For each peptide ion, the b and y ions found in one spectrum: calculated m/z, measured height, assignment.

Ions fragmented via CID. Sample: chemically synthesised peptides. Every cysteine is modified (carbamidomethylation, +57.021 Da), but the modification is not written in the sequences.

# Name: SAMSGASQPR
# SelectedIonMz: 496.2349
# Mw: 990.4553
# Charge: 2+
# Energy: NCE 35
              m/z    Intensität (%)         Zuordnung
=====================================================
          159.076                 2                b2
          175.119                 3                y1
          272.172                40                y2
          279.653                 3             y5 2+
          290.117                 5                b3
          351.680                 2             y7 2+
          377.149                11                b4
          400.230                12                y3
          417.200                60             y8 2+
          434.170                 6                b5
          452.719                 5             y9 2+
          487.262               100                y4
          505.208                 5                b6
          558.299                13                y5
          592.240                 7                b7
          615.321                30                y6
          702.353                47                y7
          720.298                24                b8
          833.393                 7                y8

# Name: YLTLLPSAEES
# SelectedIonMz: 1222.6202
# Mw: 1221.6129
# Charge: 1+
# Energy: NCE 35
              m/z    Intensität (%)         Zuordnung
=====================================================
          491.286                 1                b4
          604.370                 7                b5
          619.257               100                y6
          701.423                 2                b6
          732.341                20                y7
          788.455                 2                b7
          845.425                 5                y8
          859.492                13                b8
          946.473                 5                y9
          988.535                17                b9
         1117.578                53               b10

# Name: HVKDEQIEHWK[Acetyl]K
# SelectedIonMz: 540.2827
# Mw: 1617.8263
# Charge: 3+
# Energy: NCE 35
              m/z    Intensität (%)         Zuordnung
=====================================================
          237.135                19                b2
          240.632                 2             b4 2+
          305.153                 2             b5 2+
          317.218                 8                y2
          320.682                 7             y4 2+
          365.230                 1                b3
          369.182                 3             b6 2+
          385.203                 2             y5 2+
          425.725                 4             b7 2+
          441.745                 3             y6 2+
          480.257                 9                b4
          490.246                 5             b8 2+
          503.298                18                y3
          505.775                 4             y7 2+
          558.775                21             b9 2+
          570.296                16             y8 2+
          609.299                 6                b5
          627.809                11             y9 2+
          640.357                20                y4
          651.815                 8            b10 2+
          691.857               100            y10 2+
          737.358                41                b6
          741.391                41            y11 2+
          769.399                17                y5
          850.442                 3                b7
          882.483                 8                y6
          979.484                 5                b8
         1139.584                 1                y8
         1254.611                 2                y9

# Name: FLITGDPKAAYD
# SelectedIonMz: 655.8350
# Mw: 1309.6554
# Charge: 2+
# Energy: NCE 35
              m/z    Intensität (%)         Zuordnung
=====================================================
          261.160                39                b2
          297.108                17                y2
          368.145                 3                y3
          374.244                22                b3
          418.693                 4             y8 2+
          436.747                 2             b8 2+
          439.182                 3                y4
          469.217                 2             y9 2+
          472.266                 2             b9 2+
          475.292                25                b4
          507.785                 5            b10 2+
          525.759                32            y10 2+
          532.313                25                b5
          567.277                 6                y5
          582.301                 5            y11 2+
          589.316                70            b11 2+
          647.340                56                b6
          664.330                57                y6
          744.393                 2                b7
          779.357                14                y7
          836.378                64                y8
          872.488                 4                b8
          937.426               100                y9
          943.525                 8                b9
         1014.562                43               b10
         1050.510                61               y10
         1177.625                 7               b11

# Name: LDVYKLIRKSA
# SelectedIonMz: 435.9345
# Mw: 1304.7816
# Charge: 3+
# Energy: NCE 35
              m/z    Intensität (%)         Zuordnung
=====================================================
          229.118                 8                b2
          328.187                 1                b3
          344.229                 2             y6 2+
          408.277                 5             y7 2+
          461.283                 1                y4
          489.808                25             y8 2+
          539.343               100             y9 2+
          565.358                 2             b9 2+
          574.367                 2                y5
          596.856                48            y10 2+
          608.874                 2            b10 2+
          687.451                 3                y6

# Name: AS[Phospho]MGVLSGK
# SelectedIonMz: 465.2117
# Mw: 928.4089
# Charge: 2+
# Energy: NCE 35
              m/z    Intensität (%)         Zuordnung
=====================================================
          147.113                 2                y1
          204.134                11                y2
          239.043                15                b2
          291.166                60                y3
          346.194                15             y7 2+
          370.083                13                b3
          404.250               100                y4
          427.105                11                b4
          429.693                19             y8 2+
          503.319                 9                y5
          526.173                22                b5
          560.340                53                y6
          639.257                 7                b6
          691.381                36                y7
          726.289                 3                b7
          783.311                 3                b8
          858.379                 2                y8